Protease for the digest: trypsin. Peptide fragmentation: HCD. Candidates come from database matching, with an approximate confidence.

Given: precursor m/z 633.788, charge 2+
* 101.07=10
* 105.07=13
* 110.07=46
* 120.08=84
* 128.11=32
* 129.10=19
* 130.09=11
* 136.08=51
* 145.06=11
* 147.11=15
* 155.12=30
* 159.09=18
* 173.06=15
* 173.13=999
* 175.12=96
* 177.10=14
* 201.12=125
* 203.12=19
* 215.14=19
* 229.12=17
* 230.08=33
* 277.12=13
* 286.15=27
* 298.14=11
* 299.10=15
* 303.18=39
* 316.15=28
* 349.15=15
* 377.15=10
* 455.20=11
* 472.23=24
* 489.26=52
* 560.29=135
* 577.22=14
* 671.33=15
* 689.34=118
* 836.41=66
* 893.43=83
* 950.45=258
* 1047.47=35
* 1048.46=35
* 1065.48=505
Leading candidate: ELYMAYADYK [very low, 25%]
Measured neutral mass: 1265.561 Da
Ions assigned:
136.08,imm. Y
215.14,a2
129.10,y1-18
147.11,y1
130.09,y1-17